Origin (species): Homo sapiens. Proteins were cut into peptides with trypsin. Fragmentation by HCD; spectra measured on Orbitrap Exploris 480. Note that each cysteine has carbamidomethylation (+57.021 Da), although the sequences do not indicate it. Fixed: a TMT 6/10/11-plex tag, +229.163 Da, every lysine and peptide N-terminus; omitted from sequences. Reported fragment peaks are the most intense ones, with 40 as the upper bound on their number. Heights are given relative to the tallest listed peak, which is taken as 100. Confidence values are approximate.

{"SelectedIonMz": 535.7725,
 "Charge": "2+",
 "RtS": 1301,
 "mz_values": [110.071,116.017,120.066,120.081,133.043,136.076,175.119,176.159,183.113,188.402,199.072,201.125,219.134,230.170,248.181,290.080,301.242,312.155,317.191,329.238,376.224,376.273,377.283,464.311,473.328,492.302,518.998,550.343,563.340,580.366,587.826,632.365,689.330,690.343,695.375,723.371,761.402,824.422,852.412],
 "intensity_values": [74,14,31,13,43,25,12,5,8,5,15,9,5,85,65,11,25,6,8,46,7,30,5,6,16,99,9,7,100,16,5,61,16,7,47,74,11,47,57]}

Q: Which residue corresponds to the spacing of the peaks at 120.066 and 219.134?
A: Taking the difference yields 99.068, in agreement with valine (V), residue mass 99.068.

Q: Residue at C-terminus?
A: Threonine, symbol T.

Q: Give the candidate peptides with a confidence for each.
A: {"VYACEVT": 0.99}

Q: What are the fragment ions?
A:
y1: 120.066
Imm-C(cam): 133.043
Imm-Y: 136.076
y2-H2O: 201.125
y2: 219.134
tag ion: 230.170
CE internal: 290.080
a1: 301.242
b1: 329.238
a2: 464.311
b2: 492.302
b3: 563.340
a4: 695.375
b4: 723.371
a5: 824.422
b5: 852.412

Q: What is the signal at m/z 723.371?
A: The ion observed at m/z 723.371 is b4. It represents the first 4 residues (VYAC), charge 1+.

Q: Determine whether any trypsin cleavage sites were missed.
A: No site was missed.